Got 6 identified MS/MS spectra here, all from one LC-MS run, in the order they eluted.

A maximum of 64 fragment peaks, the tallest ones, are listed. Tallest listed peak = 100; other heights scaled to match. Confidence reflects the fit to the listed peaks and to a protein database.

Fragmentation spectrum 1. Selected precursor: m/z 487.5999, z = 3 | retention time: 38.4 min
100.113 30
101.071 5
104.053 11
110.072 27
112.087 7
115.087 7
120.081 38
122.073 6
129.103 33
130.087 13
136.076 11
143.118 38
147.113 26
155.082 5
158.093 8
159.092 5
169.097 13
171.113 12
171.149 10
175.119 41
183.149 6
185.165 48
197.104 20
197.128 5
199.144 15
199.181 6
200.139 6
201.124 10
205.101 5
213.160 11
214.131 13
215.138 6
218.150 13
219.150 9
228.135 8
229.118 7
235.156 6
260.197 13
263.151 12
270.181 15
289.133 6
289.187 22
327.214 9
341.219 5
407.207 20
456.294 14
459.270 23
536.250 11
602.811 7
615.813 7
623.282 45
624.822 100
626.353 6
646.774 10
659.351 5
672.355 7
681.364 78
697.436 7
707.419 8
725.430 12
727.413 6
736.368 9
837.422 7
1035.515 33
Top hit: VLGRPTTLSETMR
Certainty: 99%
Competing matches: none found
Molecular formula: C61H109N19O20S
Monoisotopic mass: 1459.7817 Da
Bond coverage: 9 of 12
Source protein: UDP-glucuronosyltransferase 2B10 (UGT2B10, P36537)
Species: Homo sapiens
Order taken from the database: P5-T7, T11-M12
Assigned peaks: 624.82: y11++, 681.36: y12++, 185.17: a2, 623.28: y5, 175.12: y1, 143.12: internal LG-CO, 1035.52: y9, 407.21: y3, 270.18: b3, 214.13: internal GR, 725.43: b7, 171.11: internal LG, 536.25: y4, 213.16: b2, 104.05: M immonium, 201.12: internal LS, 736.37: y6, 327.21: internal LGR, 707.42: b7-H2O, 158.09: y1-NH3, 112.09: R-NH3 immonium, 697.44: a7, 615.81: y11-H2O++, 672.36: y12-H2O++, 289.13: y2-NH3, 215.14: internal TL, 197.13: internal TL-H2O

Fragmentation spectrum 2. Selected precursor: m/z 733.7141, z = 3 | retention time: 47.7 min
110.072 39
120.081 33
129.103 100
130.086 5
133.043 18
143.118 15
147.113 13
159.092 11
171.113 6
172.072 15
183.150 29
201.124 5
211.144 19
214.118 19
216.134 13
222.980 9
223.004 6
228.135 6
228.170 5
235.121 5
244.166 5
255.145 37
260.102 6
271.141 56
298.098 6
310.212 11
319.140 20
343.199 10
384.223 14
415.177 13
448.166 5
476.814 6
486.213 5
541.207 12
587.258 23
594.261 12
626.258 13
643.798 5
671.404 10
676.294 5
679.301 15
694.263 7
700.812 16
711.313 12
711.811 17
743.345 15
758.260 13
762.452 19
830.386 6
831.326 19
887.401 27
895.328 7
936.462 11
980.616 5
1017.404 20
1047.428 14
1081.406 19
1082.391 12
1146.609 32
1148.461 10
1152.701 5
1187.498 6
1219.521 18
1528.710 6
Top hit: KVDLSKPLVATC[+57.0215]GSGVTAC[+57.0215]HV
Certainty: 99%
Competing matches: none found
Molecular formula: C93H159N27O30S2
Monoisotopic mass: 2198.1188 Da
Bond coverage: 13 of 20
Source protein: 3-mercaptopyruvate sulfurtransferase (MPST, P25325)
Species: Homo sapiens
Order taken from the database: K1-V2, L4-K6, P7-V9, G15-V16, H20-V21
Assigned peaks: 110.07: H immonium, 255.15: y2, 887.40: y9, 587.26: y5, 211.14: b2-NH3, 133.04: C(cam) immonium, 1219.52: y12, 743.35: y7, 1047.43: y10, 415.18: y3, 310.21: internal PLV, 671.40: b6, 1148.46: y11, 343.20: b3, 1528.71: y15, 830.39: y8, 228.17: b2, 486.21: y4, 980.62: b9, 1152.70: b11

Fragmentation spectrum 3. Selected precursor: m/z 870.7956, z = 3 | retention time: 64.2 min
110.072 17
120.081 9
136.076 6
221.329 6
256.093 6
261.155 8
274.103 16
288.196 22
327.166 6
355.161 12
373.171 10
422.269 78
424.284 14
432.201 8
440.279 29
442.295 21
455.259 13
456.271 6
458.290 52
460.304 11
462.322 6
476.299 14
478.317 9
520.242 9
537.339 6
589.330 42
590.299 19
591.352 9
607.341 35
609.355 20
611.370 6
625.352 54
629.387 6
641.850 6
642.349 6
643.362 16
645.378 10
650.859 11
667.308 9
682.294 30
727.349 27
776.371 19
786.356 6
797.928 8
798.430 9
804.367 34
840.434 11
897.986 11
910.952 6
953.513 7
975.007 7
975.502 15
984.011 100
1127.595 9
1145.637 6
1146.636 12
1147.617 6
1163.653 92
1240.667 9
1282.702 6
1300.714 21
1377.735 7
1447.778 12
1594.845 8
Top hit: [+43.0058]-LVMEKGDTVFFHPLLIHGSGQNK
Certainty: 90%
Competing matches: none found
Molecular formula: C118H184N32O33S
Monoisotopic mass: 2609.3424 Da
Bond coverage: 10 of 22
Source protein: Phytanoyl-CoA dioxygenase, peroxisomal (PHYH, O14832)
Species: Homo sapiens
Order taken from the database: L1-K5, G6-D7, T8-V9, P13-L14, H17-Q21, N22-K23
Assigned peaks: 984.01: y18++, 1163.65: y11, 727.35: y7, 1300.71: y12, 110.07: H immonium, 274.10: internal GDT, 975.50: y18-NH3++, 1146.64: y11-NH3, 1447.78: y13, 840.43: y8, 897.99: y16++, 650.86: y12++, 373.17: internal GDTV, 798.43: y14++ isotope, 120.08: F immonium, 797.93: y14++, 1594.85: y14, 432.20: internal FFH, 261.16: y2, 953.51: y9, 975.01: y18-H2O++, 642.35: y12-NH3++, 1145.64: y11-H2O, 1282.70: y12-H2O, 641.85: y12-H2O++, 256.09: internal GDT-H2O

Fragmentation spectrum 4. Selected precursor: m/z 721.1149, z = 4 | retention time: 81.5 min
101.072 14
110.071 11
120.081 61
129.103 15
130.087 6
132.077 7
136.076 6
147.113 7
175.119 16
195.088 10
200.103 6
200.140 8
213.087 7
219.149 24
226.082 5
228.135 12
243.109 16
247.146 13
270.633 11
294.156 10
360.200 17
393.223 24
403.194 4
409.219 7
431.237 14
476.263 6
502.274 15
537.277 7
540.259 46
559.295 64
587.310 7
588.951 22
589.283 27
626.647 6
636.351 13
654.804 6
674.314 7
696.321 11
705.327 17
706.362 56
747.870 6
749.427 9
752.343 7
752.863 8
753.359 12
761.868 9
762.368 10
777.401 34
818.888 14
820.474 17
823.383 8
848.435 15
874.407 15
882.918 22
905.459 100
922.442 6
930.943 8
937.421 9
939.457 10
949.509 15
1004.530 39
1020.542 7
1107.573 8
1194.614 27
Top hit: HGVVM[+15.9949]PDANKENTLNQLVGAAFGAAGQR
Certainty: 99%
Competing matches: none found
Molecular formula: C122H197N39O40S
Monoisotopic mass: 2880.4301 Da
Bond coverage: 22 of 27
Source protein: Methylmalonate-semialdehyde/malonate-semialdehyde dehydrogenase [acylating], mitochondrial (ALDH6A1, Q02252)
Species: Homo sapiens
Order taken from the database: H1-G2, P6-D7, K10-N12, G26-Q27
Assigned peaks: 905.46: y10, 559.30: y6, 120.08: F immonium, 706.36: y7, 540.26: b5, 1004.53: y11, 777.40: y8, 589.28: b16+++ isotope, 393.22: b4, 588.95: b16+++, 882.92: b16++, 705.33: b13++, 360.20: y3, 243.11: internal NQ, 175.12: y1, 848.44: y9, 502.27: y5, 874.41: b16-NH3++, 101.07: Q immonium, 818.89: b15++, 431.24: y4, 228.14: internal LN, 753.36: b14-NH3++, 110.07: H immonium, 270.63: b5++, 696.32: b13-H2O++, 294.16: b3, 939.46: b17++, 195.09: b2, 762.37: b14++ isotope, 761.87: b14++, 937.42: b9, 200.14: internal LN-CO, 930.94: b17-NH3++, 823.38: b8, 752.86: b14-H2O++, 752.34: b7, 213.09: internal PD, 626.65: b17+++, 476.26: b5-CH4SO, 654.80: b12++, 200.10: internal GAA

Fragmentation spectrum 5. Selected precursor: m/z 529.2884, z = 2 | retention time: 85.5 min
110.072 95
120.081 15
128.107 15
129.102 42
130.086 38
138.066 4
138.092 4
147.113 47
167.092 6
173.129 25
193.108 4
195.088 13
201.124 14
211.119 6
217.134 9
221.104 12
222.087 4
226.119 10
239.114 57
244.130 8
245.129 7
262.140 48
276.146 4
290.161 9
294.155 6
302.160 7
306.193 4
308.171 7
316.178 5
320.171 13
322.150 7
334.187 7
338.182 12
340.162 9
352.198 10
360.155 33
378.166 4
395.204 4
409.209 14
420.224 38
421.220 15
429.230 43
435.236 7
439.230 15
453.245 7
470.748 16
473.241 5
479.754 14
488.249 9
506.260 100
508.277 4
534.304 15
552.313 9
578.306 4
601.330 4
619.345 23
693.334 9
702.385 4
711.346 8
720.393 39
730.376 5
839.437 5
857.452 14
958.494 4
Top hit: VTHTLPFDK
Certainty: 99%
Competing matches: none found
Molecular formula: C49H76N12O14
Monoisotopic mass: 1056.5604 Da
Bond coverage: 8 of 8
Source protein: All-trans-retinol dehydrogenase [NAD(+)] ADH4 (ADH4, P08319)
Species: Homo sapiens
Order taken from the database: none
Assigned peaks: 506.26: y4, 110.07: H immonium, 239.11: internal TH, 262.14: y2, 147.11: y1, 429.23: y7++, 129.10: y1-H2O, 720.39: y6, 420.22: y7-H2O++, 130.09: y1-NH3, 360.16: internal PFD, 173.13: a2, 619.35: y5, 470.75: y8-H2O++, 421.22: b4-H2O, 534.30: b5-H2O, 120.08: F immonium, 439.23: b4, 409.21: y3, 201.12: b2, 857.45: y7, 479.75: y8++, 320.17: b3-H2O, 338.18: b3, 221.10: internal TH-H2O, 352.20: internal HTL, 340.16: internal THT, 552.31: b5, 217.13: internal PF-CO, 488.25: y4-H2O, 244.13: y2-H2O, 334.19: internal HTL-H2O, 322.15: internal THT-H2O, 453.25: internal THTL, 245.13: internal PF, 211.12: internal TH-CO, 473.24: internal LPFD, 839.44: y7-H2O, 601.33: y5-H2O, 702.39: y6-H2O, 958.49: y8

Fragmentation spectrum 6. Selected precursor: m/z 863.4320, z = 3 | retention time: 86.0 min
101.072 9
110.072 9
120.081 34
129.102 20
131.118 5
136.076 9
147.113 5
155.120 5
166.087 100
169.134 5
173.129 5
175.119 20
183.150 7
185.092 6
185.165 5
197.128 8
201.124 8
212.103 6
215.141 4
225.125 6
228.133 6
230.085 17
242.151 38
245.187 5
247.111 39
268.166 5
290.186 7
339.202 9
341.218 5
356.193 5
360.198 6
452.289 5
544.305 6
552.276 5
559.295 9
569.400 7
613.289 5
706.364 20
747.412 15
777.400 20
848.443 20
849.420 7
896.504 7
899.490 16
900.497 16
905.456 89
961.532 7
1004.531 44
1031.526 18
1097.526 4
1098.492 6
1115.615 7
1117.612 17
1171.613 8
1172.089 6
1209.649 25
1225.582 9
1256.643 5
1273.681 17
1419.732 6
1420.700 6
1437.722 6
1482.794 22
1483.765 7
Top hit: VM[+15.9949]PDANKENTLNQLVGAAFGAAGQR
Certainty: 90%
Competing matches: none found
Molecular formula: C109H178N34O37S
Monoisotopic mass: 2587.2813 Da
Bond coverage: 10 of 24
Source protein: Methylmalonate-semialdehyde/malonate-semialdehyde dehydrogenase [acylating], mitochondrial (ALDH6A1, Q02252)
Species: Homo sapiens
Order taken from the database: V1-M2, P3-Q13, G20-A22, G23-Q24
Assigned peaks: 905.46: y10, 1004.53: y11, 247.11: b2, 120.08: F immonium, 777.40: y8, 175.12: y1, 706.36: y7, 848.44: y9, 1117.61: y12, 559.30: y6, 101.07: Q immonium, 1171.61: y23++, 1098.49: b10-H2O, 228.13: internal VGA, 360.20: y3, 341.22: internal QLV, 356.19: internal LNQ

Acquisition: organism=Homo sapiens. Sample conditions: material: liver tissue; method: LC-MS/MS, Q Exactive HF. Fragmentation type: HCD.